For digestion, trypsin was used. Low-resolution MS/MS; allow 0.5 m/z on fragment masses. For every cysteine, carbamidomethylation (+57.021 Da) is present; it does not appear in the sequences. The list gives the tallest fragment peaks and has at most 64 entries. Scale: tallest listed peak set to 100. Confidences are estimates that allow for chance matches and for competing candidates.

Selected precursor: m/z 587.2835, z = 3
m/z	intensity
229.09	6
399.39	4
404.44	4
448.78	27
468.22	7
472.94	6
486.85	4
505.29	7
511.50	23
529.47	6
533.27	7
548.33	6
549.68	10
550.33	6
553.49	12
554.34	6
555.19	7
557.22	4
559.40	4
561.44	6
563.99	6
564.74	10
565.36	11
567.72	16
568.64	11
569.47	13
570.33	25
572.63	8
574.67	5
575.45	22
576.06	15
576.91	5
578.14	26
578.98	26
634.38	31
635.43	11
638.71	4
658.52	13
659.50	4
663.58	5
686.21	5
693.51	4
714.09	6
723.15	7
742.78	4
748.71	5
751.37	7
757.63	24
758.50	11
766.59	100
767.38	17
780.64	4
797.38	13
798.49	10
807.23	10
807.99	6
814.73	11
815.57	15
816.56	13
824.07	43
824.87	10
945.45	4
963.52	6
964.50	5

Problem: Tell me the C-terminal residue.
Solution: Lysine [K].

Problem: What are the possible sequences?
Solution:
  LDSEKENFYTEKEK [high, 99%]

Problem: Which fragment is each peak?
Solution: 229.09 [b2], 404.44 [y3], 472.94 [y7^2+], 511.50 [y12^3+], 533.27 [y4], 549.68 [y13^3+], 563.99 [b9^2+], 634.38 [y5], 635.43 [y5 iso1], 658.52 [y10^2+], 723.15 [y11^2+], 757.63 [y12-18^2+], 766.59 [y12^2+], 797.38 [y6], 807.23 [b13^2+], 824.07 [y13^2+], 945.45 [b8-18], 963.52 [b8]

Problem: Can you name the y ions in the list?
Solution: y3, y4, y5, y6, y7, y10, y11, y12 and y13.

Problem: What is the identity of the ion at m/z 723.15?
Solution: For m/z 723.15, the assignment is y11^2+: the last 11 residues (EKENFYTEKEK), charge 2+.

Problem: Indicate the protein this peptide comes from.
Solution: Small ribosomal subunit protein uS15m (A0A8W8J3R2), residues 328 to 341; number of other genes with the same peptide: 2.